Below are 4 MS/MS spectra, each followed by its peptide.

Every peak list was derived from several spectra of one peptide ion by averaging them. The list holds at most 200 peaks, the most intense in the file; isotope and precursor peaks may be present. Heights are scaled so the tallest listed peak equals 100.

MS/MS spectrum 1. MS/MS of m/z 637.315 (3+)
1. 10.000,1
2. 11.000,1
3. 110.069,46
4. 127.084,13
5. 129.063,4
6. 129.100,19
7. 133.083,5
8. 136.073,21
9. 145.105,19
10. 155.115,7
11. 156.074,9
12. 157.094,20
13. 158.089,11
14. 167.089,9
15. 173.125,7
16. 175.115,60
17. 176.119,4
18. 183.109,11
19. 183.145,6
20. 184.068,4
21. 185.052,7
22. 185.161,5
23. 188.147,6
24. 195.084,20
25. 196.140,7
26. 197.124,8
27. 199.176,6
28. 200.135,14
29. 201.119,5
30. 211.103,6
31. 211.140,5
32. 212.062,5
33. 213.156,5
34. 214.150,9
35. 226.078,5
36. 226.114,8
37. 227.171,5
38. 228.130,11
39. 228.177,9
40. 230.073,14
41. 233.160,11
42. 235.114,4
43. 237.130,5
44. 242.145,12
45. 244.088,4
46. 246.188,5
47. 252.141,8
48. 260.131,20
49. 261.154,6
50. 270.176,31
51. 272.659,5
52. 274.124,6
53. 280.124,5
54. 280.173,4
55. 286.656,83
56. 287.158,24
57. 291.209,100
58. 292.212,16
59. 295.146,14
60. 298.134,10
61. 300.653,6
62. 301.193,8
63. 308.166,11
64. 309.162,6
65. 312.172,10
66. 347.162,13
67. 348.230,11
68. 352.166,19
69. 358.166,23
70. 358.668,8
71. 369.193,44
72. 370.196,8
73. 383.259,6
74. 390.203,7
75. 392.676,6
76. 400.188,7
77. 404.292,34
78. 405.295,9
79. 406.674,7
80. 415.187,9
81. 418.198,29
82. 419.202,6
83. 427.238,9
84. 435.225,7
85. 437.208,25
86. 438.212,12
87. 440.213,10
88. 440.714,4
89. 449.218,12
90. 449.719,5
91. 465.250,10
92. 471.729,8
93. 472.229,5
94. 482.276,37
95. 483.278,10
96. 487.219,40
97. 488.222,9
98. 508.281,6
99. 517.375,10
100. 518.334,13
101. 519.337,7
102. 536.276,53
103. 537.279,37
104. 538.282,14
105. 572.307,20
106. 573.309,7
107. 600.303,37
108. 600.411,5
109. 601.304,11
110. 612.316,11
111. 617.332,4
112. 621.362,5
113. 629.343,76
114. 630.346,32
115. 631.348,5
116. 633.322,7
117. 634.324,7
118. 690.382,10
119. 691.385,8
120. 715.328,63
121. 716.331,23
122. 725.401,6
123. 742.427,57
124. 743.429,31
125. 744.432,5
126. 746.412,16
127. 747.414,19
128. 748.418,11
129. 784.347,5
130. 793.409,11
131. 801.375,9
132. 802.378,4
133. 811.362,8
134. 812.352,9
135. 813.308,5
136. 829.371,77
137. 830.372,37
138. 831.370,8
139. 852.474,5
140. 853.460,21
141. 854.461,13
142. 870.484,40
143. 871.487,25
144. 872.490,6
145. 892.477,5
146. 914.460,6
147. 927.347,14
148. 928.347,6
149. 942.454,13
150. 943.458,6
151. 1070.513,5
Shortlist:
1. (itraq4)-DSAS(ph)LDNIQIFLGHR (0.99)
Peak identities: 110.069 -> Imm-H | 145.105 -> cleaved tag | 158.089 -> y1-NH3 | 167.089 -> int(GH-CO) | 175.115 -> y1 | 176.119 -> y1 iso1 | 195.084 -> int(GH) | 200.135 -> int(NI-CO) | 214.150 -> int(IQ-CO) | 228.130 -> int(NI) | 230.073 -> int(DN) | 233.160 -> int(IF-CO) | 242.145 -> int(IQ) | 260.131 -> b1 | 261.154 -> int(IF) | 295.146 -> y2-NH3 | 308.166 -> int(LGH) | 312.172 -> y2 | 347.162 -> b2 | 352.166 -> y3-NH3 | 369.193 -> y3 | 370.196 -> y3 iso1 | 390.203 -> a3 | 400.188 -> b3-H2O | 418.198 -> b3 | 419.202 -> b3 iso1 | 427.238 -> y7-NH3^2 | 465.250 -> y4-NH3 | 482.276 -> y4 | 483.278 -> y4 iso1 | 487.219 -> b4-H3PO4 | 488.222 -> b4-H3PO4 iso1 | 600.303 -> b5-H3PO4 | 601.304 -> b5-H3PO4 iso1 | 612.316 -> y5-NH3 | 629.343 -> y5 | 630.346 -> y5 iso1 | 631.348 -> y5 iso2 | 715.328 -> b6-H3PO4 | 716.331 -> b6-H3PO4 iso1 | 725.401 -> y6-NH3 | 742.427 -> y6 | 743.429 -> y6 iso1 | 744.432 -> y6 iso2 | 813.308 -> b6 | 829.371 -> b7-H3PO4 | 830.372 -> b7-H3PO4 iso1 | 831.370 -> b7-H3PO4 iso2 | 853.460 -> y7-NH3 | 854.461 -> y7-NH3 iso1 | 870.484 -> y7 | 871.487 -> y7 iso1 | 872.490 -> y7 iso2 | 927.347 -> b7 | 928.347 -> b7 iso1 | 942.454 -> b8-H3PO4 | 943.458 -> b8-H3PO4 iso1 | 1070.513 -> b9-H3PO4

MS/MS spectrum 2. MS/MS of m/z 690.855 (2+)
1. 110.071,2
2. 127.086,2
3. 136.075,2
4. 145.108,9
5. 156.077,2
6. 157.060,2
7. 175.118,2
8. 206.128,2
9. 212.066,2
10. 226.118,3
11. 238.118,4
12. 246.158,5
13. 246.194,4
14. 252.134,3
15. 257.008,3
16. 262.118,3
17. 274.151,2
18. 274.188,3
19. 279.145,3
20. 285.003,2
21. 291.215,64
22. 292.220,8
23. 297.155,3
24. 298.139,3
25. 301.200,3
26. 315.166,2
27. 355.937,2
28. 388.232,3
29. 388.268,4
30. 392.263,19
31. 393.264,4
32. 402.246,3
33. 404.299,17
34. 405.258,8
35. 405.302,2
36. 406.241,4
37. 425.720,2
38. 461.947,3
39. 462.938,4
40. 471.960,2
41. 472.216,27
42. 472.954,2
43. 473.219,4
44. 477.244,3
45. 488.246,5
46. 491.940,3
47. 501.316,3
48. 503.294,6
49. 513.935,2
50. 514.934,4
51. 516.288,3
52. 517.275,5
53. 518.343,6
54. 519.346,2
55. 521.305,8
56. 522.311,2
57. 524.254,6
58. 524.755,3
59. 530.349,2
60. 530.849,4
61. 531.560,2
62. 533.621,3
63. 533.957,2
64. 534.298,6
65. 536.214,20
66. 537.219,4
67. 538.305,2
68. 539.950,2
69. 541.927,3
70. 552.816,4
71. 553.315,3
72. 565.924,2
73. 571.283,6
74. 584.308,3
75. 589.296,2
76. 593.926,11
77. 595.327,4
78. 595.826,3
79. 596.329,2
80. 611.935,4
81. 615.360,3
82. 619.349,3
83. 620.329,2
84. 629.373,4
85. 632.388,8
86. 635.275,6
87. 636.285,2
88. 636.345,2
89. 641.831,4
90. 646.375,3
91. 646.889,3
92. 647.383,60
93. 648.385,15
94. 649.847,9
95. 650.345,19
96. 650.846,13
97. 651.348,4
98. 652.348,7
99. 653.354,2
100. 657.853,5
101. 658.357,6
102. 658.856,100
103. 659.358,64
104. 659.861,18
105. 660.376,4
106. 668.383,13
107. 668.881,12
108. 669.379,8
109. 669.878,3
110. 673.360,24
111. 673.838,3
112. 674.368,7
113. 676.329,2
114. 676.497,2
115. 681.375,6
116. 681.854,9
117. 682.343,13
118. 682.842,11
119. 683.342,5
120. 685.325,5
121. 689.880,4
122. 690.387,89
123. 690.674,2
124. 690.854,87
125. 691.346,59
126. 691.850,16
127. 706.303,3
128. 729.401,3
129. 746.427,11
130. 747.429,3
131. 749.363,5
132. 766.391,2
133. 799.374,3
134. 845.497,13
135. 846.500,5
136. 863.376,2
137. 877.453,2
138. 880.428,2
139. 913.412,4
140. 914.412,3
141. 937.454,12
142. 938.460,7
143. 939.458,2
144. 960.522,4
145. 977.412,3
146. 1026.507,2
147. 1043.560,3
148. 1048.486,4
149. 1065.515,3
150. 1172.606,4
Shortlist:
1. (itraq4)-EM(ox)DVNNNIK(itraq4) (0.99)
Peak identities: 145.108 -> cleaved tag | 246.158 -> a1 | 274.151 -> b1 | 274.188 -> y1-NH3 | 291.215 -> y1 | 292.220 -> y1 iso1 | 404.299 -> y2 | 405.302 -> y2 iso1 | 472.216 -> b3-CH4SO | 473.219 -> b3-CH4SO iso1 | 501.316 -> y3-NH3 | 518.343 -> y3 | 519.346 -> y3 iso1 | 536.214 -> b3 | 537.219 -> b3 iso1 | 571.283 -> b4-CH4SO | 615.360 -> y4-NH3 | 632.388 -> y4 | 658.856 -> precursor-CH4SO^2 | 659.358 -> precursor-CH4SO^2 iso1 | 659.861 -> precursor-CH4SO^2 iso2 | 681.854 -> precursor-H2O^2 | 682.343 -> precursor-NH3^2 | 682.842 -> precursor-NH3^2 iso1 | 683.342 -> precursor-NH3^2 iso2 | 685.325 -> b5-CH4SO | 690.854 -> precursor^2 | 691.346 -> precursor^2 iso1 | 691.850 -> precursor^2 iso2 | 729.401 -> y5-NH3 | 746.427 -> y5 | 747.429 -> y5 iso1 | 799.374 -> b6-CH4SO | 845.497 -> y6 | 846.500 -> y6 iso1 | 863.376 -> b6 | 913.412 -> b7-CH4SO | 914.412 -> b7-CH4SO iso1 | 960.522 -> y7 | 977.412 -> b7 | 1026.507 -> b8-CH4SO | 1043.560 -> y8-CH4SO

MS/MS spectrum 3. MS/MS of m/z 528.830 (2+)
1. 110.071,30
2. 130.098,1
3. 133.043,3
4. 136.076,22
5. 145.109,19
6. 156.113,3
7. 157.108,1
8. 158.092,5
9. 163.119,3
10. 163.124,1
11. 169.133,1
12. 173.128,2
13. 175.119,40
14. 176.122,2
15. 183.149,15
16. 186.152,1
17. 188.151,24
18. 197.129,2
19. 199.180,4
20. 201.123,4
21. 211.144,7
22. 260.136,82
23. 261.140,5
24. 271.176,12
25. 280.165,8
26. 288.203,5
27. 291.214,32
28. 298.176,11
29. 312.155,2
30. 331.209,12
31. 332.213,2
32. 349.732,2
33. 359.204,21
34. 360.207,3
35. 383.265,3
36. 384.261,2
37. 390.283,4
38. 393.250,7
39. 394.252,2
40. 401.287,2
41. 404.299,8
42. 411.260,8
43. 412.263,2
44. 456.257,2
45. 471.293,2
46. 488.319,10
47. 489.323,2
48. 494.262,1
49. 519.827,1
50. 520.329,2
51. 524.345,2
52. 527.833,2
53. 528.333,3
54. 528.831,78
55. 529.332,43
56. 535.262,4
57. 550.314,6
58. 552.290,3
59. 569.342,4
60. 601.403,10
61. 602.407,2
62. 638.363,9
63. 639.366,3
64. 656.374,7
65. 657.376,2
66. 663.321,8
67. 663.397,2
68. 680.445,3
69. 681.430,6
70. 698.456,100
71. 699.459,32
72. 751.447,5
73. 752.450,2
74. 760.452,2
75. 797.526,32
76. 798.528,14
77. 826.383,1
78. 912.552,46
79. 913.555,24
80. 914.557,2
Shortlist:
1. (itraq4)-DVPISIIR (0.99)
Peak identities: 145.109 -> cleaved tag | 157.108 -> y1-H2O | 158.092 -> y1-NH3 | 169.133 -> int(VP-CO) | 173.128 -> int(IS-CO) | 175.119 -> y1 | 176.122 -> y1 iso1 | 183.149 -> int(PI-CO) | 197.129 -> int(VP) | 201.123 -> int(IS) | 211.144 -> int(PI) | 260.136 -> b1 | 261.140 -> b1 iso1 | 271.176 -> y2-NH3 | 280.165 -> int(PIS-H2O) | 288.203 -> y2 | 298.176 -> int(PIS) | 331.209 -> a2 | 332.213 -> a2 iso1 | 349.732 -> y6^2 | 359.204 -> b2 | 360.207 -> b2 iso1 | 384.261 -> y3-NH3 | 401.287 -> y3 | 411.260 -> int(PISI) | 412.263 -> int(PISI) iso1 | 456.257 -> b3 | 471.293 -> y4-NH3 | 488.319 -> y4 | 489.323 -> y4 iso1 | 519.827 -> precursor-H2O^2 | 524.345 -> int(PISII) | 528.831 -> precursor^2 | 529.332 -> precursor^2 iso1 | 569.342 -> b4 | 601.403 -> y5 | 602.407 -> y5 iso1 | 638.363 -> b5-H2O | 639.366 -> b5-H2O iso1 | 656.374 -> b5 | 657.376 -> b5 iso1 | 680.445 -> y6-H2O | 681.430 -> y6-NH3 | 698.456 -> y6 | 699.459 -> y6 iso1 | 751.447 -> b6-H2O | 752.450 -> b6-H2O iso1 | 797.526 -> y7 | 798.528 -> y7 iso1

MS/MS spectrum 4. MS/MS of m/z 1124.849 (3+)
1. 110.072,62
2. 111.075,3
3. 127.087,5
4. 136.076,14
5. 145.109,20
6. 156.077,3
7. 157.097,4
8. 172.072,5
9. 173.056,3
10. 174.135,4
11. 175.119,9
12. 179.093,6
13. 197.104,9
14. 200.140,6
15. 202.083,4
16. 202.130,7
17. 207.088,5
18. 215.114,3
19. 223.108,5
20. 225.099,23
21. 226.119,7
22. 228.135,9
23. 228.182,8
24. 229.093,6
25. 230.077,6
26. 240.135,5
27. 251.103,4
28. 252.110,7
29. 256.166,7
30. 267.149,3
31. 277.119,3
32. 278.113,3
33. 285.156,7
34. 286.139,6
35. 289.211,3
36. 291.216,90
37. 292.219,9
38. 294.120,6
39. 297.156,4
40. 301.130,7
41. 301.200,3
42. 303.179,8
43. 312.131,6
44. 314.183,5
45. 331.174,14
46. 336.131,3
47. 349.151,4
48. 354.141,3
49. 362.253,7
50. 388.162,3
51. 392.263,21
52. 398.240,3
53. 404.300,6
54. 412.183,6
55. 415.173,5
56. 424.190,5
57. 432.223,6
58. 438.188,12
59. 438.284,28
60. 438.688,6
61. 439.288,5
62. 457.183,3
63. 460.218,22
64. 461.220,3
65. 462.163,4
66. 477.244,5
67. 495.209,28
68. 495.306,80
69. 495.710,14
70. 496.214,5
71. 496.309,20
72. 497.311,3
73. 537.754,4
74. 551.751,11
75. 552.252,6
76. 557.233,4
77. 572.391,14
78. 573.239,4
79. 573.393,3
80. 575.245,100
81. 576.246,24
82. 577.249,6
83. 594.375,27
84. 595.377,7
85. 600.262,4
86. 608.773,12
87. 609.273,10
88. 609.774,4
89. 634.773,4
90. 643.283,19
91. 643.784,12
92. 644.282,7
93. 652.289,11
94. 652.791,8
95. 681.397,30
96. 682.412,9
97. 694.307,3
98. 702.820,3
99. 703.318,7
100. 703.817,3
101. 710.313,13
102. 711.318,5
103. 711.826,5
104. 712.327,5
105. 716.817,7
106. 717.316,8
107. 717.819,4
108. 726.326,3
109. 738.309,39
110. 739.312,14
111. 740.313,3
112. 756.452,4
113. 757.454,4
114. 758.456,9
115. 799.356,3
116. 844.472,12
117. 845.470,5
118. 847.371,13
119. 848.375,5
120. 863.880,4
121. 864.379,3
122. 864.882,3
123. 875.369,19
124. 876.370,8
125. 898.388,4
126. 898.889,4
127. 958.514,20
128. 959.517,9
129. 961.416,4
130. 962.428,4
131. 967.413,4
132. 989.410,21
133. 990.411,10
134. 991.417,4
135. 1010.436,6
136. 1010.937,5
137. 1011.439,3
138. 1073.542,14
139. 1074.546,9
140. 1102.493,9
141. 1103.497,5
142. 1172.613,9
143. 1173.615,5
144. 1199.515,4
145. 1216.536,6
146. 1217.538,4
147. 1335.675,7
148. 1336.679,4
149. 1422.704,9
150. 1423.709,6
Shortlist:
1. (itraq4)-GEEDYHNLNSFFESHSYVDNYSVGFK(itraq4) (0.99)
Peak identities: 110.072 -> Imm-H | 111.075 -> Imm-H iso1 | 136.076 -> Imm-Y | 145.109 -> cleaved tag | 157.097 -> int(VG) | 174.135 -> a1 | 197.104 -> int(SH-CO) | 200.140 -> int(NL-CO) | 202.083 -> int(NS) | 202.130 -> b1 | 207.088 -> int(SH-H2O) | 223.108 -> int(SY-CO) | 225.099 -> int(SH) | 228.135 -> int(NL) | 230.077 -> int(DN) | 251.103 -> int(SY) | 252.110 -> int(HN) | 277.119 -> int(FE) | 278.113 -> int(NY) | 291.216 -> y1 | 292.219 -> y1 iso1 | 294.120 -> int(SHS-H2O) | 301.130 -> int(YH) | 303.179 -> a2 | 312.131 -> int(SHS) | 331.174 -> b2 | 336.131 -> int(ESH-H2O) | 349.151 -> int(NSF) | 354.141 -> int(ESH) | 388.162 -> int(HSY) | 415.173 -> int(YHN) | 424.190 -> int(FFE) | 432.223 -> a3 | 438.188 -> b6^2 | 438.284 -> y2 | 438.688 -> b6^2 iso1 | 439.288 -> y2 iso1 | 460.218 -> b3 | 461.220 -> b3 iso1 | 495.209 -> b7^2 | 495.306 -> y3 | 495.710 -> b7^2 iso1 | 496.214 -> int(NSFF) | 496.309 -> y3 iso1 | 497.311 -> y3 iso2 | 551.751 -> b8^2 | 552.252 -> b8^2 iso1 | 557.233 -> b4-H2O | 575.245 -> b4 | 576.246 -> b4 iso1 | 577.249 -> b4 iso2 | 594.375 -> y4 | 595.377 -> y4 iso1 | 600.262 -> b9-NH3^2 | 608.773 -> b9^2 | 609.273 -> b9^2 iso1 | 609.774 -> b9^2 iso2 | 643.283 -> b10-H2O^2 | 643.784 -> b10-H2O^2 iso1 | 644.282 -> b10-H2O^2 iso2 | 652.289 -> b10^2 | 652.791 -> b10^2 iso1 | 710.313 -> a5 | 711.318 -> a5 iso1 | 716.817 -> b11-H2O^2 | 717.316 -> b11-NH3^2 | 717.819 -> b11-NH3^2 iso1 | 738.309 -> b5 | 739.312 -> b5 iso1 | 740.313 -> b5 iso2 | 799.356 -> b12^2 | 844.472 -> y6 | 845.470 -> y6 iso1 | 847.371 -> a6 | 848.375 -> a6 iso1 | 863.880 -> b13^2 | 864.379 -> b13^2 iso1 | 864.882 -> b13^2 iso2 | 875.369 -> b6 | 876.370 -> b6 iso1 | 898.388 -> b14-H2O^2 | 898.889 -> b14-H2O^2 iso1 | 958.514 -> y7 | 959.517 -> y7 iso1 | 961.416 -> a7 | 962.428 -> a7 iso1 | 967.413 -> b15-NH3^2 | 989.410 -> b7 | 990.411 -> b7 iso1 | 991.417 -> b7 iso2 | 1010.436 -> b16-H2O^2 | 1010.937 -> b16-H2O^2 iso1 | 1011.439 -> b16-H2O^2 iso2 | 1073.542 -> y8 | 1074.546 -> y8 iso1 | 1102.493 -> b8 | 1103.497 -> b8 iso1 | 1172.613 -> y9 | 1173.615 -> y9 iso1 | 1199.515 -> b9-NH3 | 1216.536 -> b9 | 1217.538 -> b9 iso1 | 1335.675 -> y10 | 1336.679 -> y10 iso1 | 1422.704 -> y11 | 1423.709 -> y11 iso1

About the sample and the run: Taxon: Plasmodium falciparum. Which fragmentation method? HCD.